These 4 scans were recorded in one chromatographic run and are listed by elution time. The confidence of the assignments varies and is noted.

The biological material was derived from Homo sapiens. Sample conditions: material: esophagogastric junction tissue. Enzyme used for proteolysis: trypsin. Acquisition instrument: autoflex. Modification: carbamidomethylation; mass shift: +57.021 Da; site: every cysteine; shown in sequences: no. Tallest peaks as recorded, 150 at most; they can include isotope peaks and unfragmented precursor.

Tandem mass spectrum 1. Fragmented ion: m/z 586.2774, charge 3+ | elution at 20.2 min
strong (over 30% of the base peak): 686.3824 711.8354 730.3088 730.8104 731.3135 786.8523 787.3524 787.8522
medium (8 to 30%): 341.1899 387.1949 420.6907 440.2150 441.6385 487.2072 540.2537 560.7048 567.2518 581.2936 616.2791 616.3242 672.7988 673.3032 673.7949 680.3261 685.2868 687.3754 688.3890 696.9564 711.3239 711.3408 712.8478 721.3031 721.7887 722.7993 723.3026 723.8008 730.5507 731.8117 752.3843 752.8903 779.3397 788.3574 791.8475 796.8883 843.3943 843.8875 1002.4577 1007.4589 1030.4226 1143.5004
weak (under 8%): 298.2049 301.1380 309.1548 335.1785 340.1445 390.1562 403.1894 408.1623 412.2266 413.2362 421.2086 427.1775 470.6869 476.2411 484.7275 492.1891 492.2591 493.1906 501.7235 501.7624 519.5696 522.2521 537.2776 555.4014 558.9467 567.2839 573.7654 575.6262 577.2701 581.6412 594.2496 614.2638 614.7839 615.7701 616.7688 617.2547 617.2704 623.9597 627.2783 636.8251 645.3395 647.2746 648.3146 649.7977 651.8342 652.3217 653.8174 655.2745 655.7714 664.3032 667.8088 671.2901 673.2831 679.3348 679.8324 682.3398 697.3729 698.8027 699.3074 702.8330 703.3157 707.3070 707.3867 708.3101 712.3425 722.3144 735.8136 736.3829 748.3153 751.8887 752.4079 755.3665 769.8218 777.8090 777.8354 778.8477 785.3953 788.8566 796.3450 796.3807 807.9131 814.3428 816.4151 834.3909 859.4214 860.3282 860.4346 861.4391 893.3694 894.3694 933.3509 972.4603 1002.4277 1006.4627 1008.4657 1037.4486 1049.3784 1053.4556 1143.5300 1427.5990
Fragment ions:
- 341.19: y3 +HGK
- 412.23: y4 +A
- 680.33: y6 +HM
- 843.39: y7 +Y
- 1006.46: y8 +Y
- 1143.50: y9 +H
- 615.77: y10 2+ +S
- 672.80: y11 2+ +N
- 730.31: y12 2+ +N[Deamidated]
- 487.21: y12 3+
- 786.85: y13 2+ +L
- 413.24: b4
- 721.30: y12-H2O 2+
- 721.79: y12-NH3 2+
- 777.84: y13-H2O 2+
- 834.39: y14-H2O 2+
- 664.30: b11-H2O 2+
- 340.14: int. HMA
- 673.30: y11 2+ iso1
- 730.81: y12 2+ iso1
- 731.31: y12 2+ iso2
- 731.81: y12 2+ iso3
- 787.35: y13 2+ iso1
- 787.85: y13 2+ iso2
- 788.36: y13 2+ iso3
Ranked matches:
* ALLN[Deamidated]NSHYYHMAHGK	70%
* ALLNN[Deamidated]SHYYHMAHGK	25%

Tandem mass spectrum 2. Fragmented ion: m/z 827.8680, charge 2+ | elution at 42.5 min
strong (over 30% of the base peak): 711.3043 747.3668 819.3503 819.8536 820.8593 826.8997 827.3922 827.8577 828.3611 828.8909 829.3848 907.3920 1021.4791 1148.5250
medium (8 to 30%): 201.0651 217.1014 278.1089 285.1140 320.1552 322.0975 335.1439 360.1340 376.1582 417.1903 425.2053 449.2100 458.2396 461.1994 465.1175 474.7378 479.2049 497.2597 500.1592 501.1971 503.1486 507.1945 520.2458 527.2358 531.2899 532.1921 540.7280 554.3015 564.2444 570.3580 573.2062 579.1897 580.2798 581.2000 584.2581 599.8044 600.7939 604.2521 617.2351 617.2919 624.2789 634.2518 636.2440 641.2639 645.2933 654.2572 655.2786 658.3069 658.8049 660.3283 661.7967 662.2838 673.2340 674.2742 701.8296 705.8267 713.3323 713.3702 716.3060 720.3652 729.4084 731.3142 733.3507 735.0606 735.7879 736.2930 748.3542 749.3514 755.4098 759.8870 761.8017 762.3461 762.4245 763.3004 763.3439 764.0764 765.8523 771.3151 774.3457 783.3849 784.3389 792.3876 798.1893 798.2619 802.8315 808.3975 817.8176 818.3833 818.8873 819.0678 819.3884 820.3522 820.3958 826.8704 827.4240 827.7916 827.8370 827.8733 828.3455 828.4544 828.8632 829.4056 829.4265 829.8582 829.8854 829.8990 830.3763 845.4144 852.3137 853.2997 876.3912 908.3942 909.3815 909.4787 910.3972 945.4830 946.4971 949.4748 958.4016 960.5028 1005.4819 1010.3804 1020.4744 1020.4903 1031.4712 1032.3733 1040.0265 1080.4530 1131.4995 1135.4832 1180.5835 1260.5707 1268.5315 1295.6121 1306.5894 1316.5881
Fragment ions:
- 531.29: y4
- 660.33: y5 +E
- 747.37: y6 +S
- 907.39: y7 +C
- 1020.47: y8 +L
- 1148.53: y9 +Q
- 1295.61: y10 +F
- 762.35: y12 2+ +NN
- 360.13: b3 +MNN
- 507.19: b4 +F
- 748.35: b6 +QL
- 1131.50: y9-NH3
- 731.31: b6-NH3
- 479.20: a4
- 819.35: parent-NH3 2+
- 827.87: parent 2+
- 819.85: parent-NH3 2+ iso1
- 820.35: parent-NH3 2+ iso2
- 820.86: parent-NH3 2+ iso3
- 908.39: y7 iso1
Ranked matches:
* MNNFQLCSEINER	99%

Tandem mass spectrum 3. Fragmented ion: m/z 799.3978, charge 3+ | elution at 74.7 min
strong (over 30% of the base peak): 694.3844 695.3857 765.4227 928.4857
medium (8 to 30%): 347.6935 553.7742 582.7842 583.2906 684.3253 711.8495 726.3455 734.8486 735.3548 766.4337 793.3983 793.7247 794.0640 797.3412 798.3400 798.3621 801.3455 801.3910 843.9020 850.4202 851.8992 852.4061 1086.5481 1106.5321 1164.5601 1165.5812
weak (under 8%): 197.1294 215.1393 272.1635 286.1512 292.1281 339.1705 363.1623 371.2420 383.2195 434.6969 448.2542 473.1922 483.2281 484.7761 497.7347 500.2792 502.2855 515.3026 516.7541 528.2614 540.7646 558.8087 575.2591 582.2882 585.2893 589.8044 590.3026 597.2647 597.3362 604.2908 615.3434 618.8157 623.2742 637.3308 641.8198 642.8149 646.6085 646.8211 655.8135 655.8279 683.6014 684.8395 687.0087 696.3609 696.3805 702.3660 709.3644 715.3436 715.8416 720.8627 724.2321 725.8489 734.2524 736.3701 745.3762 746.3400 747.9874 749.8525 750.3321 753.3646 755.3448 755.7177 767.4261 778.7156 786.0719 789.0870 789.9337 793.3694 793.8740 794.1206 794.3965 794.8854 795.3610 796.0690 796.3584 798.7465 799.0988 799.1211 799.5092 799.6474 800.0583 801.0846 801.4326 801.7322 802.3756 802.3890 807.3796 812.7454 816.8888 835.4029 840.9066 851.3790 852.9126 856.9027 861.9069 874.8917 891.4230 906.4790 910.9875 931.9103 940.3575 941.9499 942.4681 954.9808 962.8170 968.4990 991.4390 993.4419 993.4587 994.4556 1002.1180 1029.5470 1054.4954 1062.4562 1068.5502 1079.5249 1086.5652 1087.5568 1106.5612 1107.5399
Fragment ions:
- 371.24: y3 +VPR
- 500.28: y4 +E
- 597.34: y5 +P
- 694.38: y6 +P
- 347.69: y6 2+
- 765.42: y7 +A
- 383.22: y7 2+
- 928.49: y8 +Y
- 1029.55: y9 +T
- 1086.57: y10 +G
- 702.37: y13 2+ +LGF
- 797.34: b7
- 993.46: b9 +PV
- 1106.53: b10 +L
- 553.77: b10 2+
- 582.29: b11 2+ +G
- 655.81: b12 2+ +F
- 684.33: b13 2+ +G
- 734.85: b14 2+ +T
- 851.90: b16 2+ +YA
- 1068.55: y10-H2O
- 646.82: b12-H2O 2+
- 725.85: b14-H2O 2+
- 726.35: b14-NH3 2+
- 807.38: b15-H2O 2+
- 891.42: b17-H2O 2+
- 1054.50: b20-NH3 2+
- 793.40: parent-H2O 3+
- 197.13: int. PV
- 363.16: int. GFGT
- 473.19: int. GHFM
- 695.39: y6 iso1
- 735.35: b14 2+ iso1
- 852.41: b16 2+ iso1
- 852.91: b16 2+ iso2
- 994.46: b9 iso1
- 1107.54: b10 iso1
Ranked matches:
* LND[Dehydrated]GHFMPVLGFGTYAPPEVPR	80%
* something else	20%

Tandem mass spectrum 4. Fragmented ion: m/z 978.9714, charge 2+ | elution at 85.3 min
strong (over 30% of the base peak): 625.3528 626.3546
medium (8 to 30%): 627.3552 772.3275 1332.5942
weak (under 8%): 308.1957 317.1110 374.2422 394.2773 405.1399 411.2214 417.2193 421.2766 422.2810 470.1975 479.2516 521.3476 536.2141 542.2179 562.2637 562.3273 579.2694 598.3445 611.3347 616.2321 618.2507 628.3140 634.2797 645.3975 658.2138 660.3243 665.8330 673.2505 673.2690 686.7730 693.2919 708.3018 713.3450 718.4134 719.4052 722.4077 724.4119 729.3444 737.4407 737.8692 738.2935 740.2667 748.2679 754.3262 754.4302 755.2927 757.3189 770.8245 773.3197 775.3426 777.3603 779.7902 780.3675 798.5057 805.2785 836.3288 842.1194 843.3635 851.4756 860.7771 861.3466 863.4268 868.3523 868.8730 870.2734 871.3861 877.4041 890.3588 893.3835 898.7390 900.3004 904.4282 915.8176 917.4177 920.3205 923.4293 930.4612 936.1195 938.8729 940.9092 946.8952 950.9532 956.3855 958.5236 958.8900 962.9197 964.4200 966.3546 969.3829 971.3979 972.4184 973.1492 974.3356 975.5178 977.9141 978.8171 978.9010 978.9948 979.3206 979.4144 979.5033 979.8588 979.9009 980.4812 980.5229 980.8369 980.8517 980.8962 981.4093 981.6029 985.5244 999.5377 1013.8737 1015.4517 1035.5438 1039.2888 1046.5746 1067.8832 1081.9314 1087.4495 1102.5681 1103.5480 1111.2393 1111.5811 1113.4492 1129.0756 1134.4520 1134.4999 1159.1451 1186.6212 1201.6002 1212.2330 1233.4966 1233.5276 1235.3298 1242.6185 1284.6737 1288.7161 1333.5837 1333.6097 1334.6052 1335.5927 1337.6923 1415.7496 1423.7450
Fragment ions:
- 625.35: y6
- 724.41: y7 +V
- 985.52: y9 +NF
- 1284.67: y12 +VAE
- 1415.75: y13 +M
- 317.11: b3 +SND
- 542.22: b5 +PQ
- 673.27: b6 +M
- 772.33: b7 +V
- 843.36: b8 +A
- 972.42: b9 +E
- 1233.53: b11 +NF
- 1332.59: b12 +V
- 754.33: b7-H2O
- 755.29: b7-NH3
- 308.20: int. PPL
- 421.28: int. PPLL
- 626.35: y6 iso1
- 627.36: y6 iso2
Ranked matches:
* SNDPQMVAENFVPPLLDA	80%
* something else	20%